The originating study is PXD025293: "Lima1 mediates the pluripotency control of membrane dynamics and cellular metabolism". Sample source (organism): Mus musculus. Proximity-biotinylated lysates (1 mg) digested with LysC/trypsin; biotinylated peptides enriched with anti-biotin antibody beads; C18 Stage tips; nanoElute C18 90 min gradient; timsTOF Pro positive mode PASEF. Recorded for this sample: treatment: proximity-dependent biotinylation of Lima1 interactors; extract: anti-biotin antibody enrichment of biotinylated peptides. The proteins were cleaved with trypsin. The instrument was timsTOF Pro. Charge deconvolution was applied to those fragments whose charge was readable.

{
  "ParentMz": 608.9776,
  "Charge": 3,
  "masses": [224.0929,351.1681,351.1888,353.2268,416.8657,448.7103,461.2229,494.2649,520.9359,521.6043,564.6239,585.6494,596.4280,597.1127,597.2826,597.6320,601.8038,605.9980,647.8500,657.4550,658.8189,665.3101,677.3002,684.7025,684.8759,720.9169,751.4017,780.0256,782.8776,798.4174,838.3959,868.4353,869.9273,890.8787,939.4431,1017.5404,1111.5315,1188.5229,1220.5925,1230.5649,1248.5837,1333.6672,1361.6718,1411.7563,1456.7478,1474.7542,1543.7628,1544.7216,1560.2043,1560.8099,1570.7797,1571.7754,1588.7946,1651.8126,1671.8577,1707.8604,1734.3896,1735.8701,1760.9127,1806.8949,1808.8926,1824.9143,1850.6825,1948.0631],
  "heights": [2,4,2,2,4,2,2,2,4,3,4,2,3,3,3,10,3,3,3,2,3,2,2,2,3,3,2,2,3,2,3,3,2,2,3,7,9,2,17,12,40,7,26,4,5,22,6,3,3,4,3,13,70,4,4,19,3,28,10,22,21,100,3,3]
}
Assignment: RPVM[Oxidation]SNHTATHILNFA, 0.99
Modified residues: oxidation on M4 | Monoisotopic mass: 1823.9101 Da | Explained intensity: 68% | Precursor neutral mass: 1823.911 Da | Cleavage: one end was not made by the enzyme | Order not shown by the fragments: R1-V3, M4-H7, A9-T10
Fragment assignments: 351.1681 = y3; 494.2649 = y9++; 353.2268 = b3; 838.3959 = b7; 939.4431 = b8; 1111.5315 = b10; 1248.5837 = b11; 1361.6718 = b12; 1474.7542 = b13; 1588.7946 = b14; 1735.8701 = b15; 868.4353 = b15++; 798.4174 = y7-NH3; 461.2229 = b8-H2O++; 1230.5649 = b11-H2O; 1456.7478 = b13-H2O; 1570.7797 = b14-H2O; 1671.8577 = b15-CH4SO; 1220.5925 = a11; 1333.6672 = a12; 1560.8099 = a14; 1707.8604 = a15; 1824.9143 = p